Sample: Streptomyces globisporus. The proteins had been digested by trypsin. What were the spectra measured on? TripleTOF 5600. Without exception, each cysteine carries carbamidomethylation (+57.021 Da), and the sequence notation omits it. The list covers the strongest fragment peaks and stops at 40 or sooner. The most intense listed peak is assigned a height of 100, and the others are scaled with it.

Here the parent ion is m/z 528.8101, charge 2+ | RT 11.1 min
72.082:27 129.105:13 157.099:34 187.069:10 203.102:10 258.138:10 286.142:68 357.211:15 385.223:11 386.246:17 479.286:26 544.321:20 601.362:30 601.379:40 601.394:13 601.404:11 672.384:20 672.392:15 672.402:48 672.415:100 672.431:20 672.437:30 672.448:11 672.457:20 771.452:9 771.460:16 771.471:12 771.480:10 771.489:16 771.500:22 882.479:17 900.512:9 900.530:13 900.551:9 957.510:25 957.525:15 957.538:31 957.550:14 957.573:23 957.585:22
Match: VGEVAANIRK - 0.99
Elemental formula: C45H81N15O14
Calculated mass: 1055.6087 Da
Precursor mass error: -2.9 ppm
Share of listed intensity explained: 40%
Cleavages seen: 5 of 9
From protein: Large ribosomal subunit protein uL6 (rplF, A0ABM9GR88)
Protein positions: 142-151
Taxon: Streptomyces globisporus
Precursor neutral mass: 1055.606 Da
Stretches of unproven order: A6-K10
Labelled peaks:
72.08 Imm-V
157.10 b2
286.14 b3
386.25 y7 2+
479.29 y9 2+
601.38 y5
672.42 y6
771.48 y7
900.53 y8
957.55 y9